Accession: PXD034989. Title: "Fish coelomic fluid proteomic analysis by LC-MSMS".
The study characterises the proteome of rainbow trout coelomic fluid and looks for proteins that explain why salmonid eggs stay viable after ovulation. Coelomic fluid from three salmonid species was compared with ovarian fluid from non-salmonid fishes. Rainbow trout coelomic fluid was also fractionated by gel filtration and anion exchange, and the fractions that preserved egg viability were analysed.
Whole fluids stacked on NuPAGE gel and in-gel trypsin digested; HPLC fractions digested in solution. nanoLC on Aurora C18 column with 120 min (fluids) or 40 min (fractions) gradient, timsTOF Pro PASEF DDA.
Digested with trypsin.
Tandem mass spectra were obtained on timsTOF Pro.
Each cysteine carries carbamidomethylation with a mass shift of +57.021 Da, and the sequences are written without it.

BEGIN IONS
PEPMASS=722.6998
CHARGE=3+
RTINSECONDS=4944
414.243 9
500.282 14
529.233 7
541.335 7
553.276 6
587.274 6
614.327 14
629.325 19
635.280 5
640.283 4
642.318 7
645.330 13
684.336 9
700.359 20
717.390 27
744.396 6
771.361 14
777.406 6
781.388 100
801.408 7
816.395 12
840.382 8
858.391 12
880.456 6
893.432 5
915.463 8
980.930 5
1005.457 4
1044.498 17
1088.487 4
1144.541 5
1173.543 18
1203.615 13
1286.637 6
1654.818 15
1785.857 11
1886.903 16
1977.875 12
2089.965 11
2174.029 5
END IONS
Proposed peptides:
#1 KAELVCDVEELVPGFM[Oxidation]SVK: very likely
Modifications: oxidation on M16
Theoretical neutral mass: 2165.0748 Da
Precursor error: +1.3 ppm
Cleavages seen: 8 of 18
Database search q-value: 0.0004
Order not fixed by the main ion series: K1-V5, C6-D7, G14-K19
Peak assignments: 541.335 -> b5, 553.276 -> y10-NH3^2+, 587.274 -> b10^2+, 635.280 -> int(PGFM[Oxidation]SV), 684.336 -> y6, 717.390 -> y7-CH4SO, 781.388 -> y7, 816.395 -> b7, 880.456 -> y8, 915.463 -> b8, 1044.498 -> b9, 1173.543 -> b10, 1286.637 -> b11